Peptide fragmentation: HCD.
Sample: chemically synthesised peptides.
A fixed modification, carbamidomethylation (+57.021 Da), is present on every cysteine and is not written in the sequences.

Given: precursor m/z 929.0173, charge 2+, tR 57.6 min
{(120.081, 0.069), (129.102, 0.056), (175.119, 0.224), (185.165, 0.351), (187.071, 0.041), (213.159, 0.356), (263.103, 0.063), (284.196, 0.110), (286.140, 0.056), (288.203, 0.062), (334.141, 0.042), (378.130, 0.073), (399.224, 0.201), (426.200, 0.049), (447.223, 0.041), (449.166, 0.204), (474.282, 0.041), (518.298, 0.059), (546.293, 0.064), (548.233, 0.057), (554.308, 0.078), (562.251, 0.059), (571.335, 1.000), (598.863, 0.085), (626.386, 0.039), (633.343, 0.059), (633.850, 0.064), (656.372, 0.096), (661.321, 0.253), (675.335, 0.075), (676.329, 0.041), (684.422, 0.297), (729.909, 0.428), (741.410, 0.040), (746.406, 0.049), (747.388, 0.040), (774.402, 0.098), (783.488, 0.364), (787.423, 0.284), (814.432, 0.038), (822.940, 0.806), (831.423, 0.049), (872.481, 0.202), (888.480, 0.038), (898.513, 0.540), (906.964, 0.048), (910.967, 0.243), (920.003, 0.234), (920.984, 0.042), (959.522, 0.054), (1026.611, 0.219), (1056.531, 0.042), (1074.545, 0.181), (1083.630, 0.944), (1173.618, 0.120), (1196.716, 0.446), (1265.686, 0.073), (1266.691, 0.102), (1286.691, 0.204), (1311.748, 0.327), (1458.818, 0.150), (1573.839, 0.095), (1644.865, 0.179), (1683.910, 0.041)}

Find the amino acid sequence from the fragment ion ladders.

The precursor, m/z 929.0173 with charge state 2+, has neutral mass 1856.020 Da.

Stepping through the y ions from the C-terminus, beginning from water plus a proton (19.018):
y1 175.119: +156.101 = R
y2 288.203: +113.084 = L/I
y3 474.282: +186.079 = W
y4 571.335: +97.053 = P
y5 684.422: +113.087 = L/I
y6 783.488: +99.066 = V
y7 898.513: +115.025 = D
y8 1026.611: +128.098 = K
y9 1083.630: +57.019 = G
y10 1196.716: +113.086 = L/I
y11 1311.748: +115.032 = D
y12 1458.818: +147.070 = F
y13 1573.839: +115.021 = D
y14 1644.865: +71.026 = A
Gap between the last y ion and the whole peptide (MH+): 212.16 = a gap that may be L/I + V (this step gives no order)

The b ions, taken from the N-terminus, build up from a proton (1.007):
b2 213.159: +212.152 = a gap that may be L/I + V (this step gives no order)
b3 284.196: +71.037 = A
b4 399.224: +115.028 = D
b5 546.293: +147.069 = F
b6 661.321: +115.028 = D
b7 774.402: +113.081 = L/I
b8 831.423: +57.021 = G
b9 959.522: +128.099 = K
b10 1074.545: +115.023 = D
b11 1173.618: +99.073 = V
b12 1286.691: +113.073 = L/I

Sequence with mass gaps: [212.152 Da]ADFDLGKDVLPWLR. L is written for L/I.

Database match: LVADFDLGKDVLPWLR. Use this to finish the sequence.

LV accounts for the 212.152 gap (calc. 212.152).
The peptide's calculated mass is 1856.020 Da.

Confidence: very strong
Peaks accounted for: 571.34 (y4) | 1083.63 (y9) | 822.94 (y14(2+)) | 898.51 (y7) | 1196.72 (y10) | 729.91 (y12(2+)) | 783.49 (y6) | 213.16 (b2) | 185.17 (a2) | 1311.75 (y11) | 684.42 (y5) | 787.42 (y13(2+)) | 661.32 (b6) | 920.00 (p-H2O(2+)) | 175.12 (y1) | 1026.61 (y8) | 449.17 (int ADFD) | 1286.69 (b12) | 872.48 (y15(2+)) | 399.22 (b4) | 1074.55 (b10) | 1644.87 (y14) | 1458.82 (y12) | 1173.62 (b11) | 284.20 (b3) | 774.40 (b7) | 656.37 (y11(2+)) | 1573.84 (y13) | 598.86 (y10(2+)) | 554.31 (y4-NH3) | 378.13 (int DFD) | 120.08 (imm F) | 546.29 (b5) | 263.10 (int DF) | 288.20 (y2) | 518.30 (a5) | 286.14 (int VAD) | 959.52 (b9) | 831.42 (b8) | 746.41 (a7) | 1056.53 (b10-H2O) | 334.14 (int ADF) | 187.07 (int AD) | 474.28 (y3) | 814.43 (y14-NH3(2+))